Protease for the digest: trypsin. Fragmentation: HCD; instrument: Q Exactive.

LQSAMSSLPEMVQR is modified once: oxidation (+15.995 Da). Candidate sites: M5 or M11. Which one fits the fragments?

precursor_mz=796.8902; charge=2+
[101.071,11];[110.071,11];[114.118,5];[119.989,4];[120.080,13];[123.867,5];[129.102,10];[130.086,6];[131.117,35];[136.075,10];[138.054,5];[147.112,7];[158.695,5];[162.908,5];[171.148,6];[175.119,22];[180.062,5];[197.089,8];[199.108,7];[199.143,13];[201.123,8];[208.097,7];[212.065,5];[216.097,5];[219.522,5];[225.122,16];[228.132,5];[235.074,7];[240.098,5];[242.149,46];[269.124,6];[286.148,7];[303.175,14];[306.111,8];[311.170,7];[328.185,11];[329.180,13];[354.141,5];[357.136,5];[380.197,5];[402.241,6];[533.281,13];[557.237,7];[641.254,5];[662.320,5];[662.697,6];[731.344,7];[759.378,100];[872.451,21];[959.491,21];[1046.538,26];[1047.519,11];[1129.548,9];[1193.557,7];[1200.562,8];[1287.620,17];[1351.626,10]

The modification resides on M5; written in full, LQSAM(ox)SSLPEMVQR. The site that agrees with y6 at 759.378, y7 at 872.451 and y8 at 959.491 is M5 and not M11.

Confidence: very strong, 99%
Peak labels: 759.378 [y6], 242.149 [b2], 175.119 [y1], 959.491 [y8], 872.451 [y7], 1287.620 [y12-CH4SO], 225.122 [b2-NH3], 303.175 [y2], 533.281 [y4], 329.180 [b3], 101.071 [Q immonium], 1351.626 [y12], 201.123 [SL internal], 306.111 [SAM(ox) internal], 235.074 [M(ox)S internal], 311.170 [b3-H2O], 286.148 [y2-NH3], 731.344 [y13-H2O^2], 1193.557 [y10], 402.241 [y3], 662.320 [y5], 216.097 [QS internal], 228.132 [VQ internal]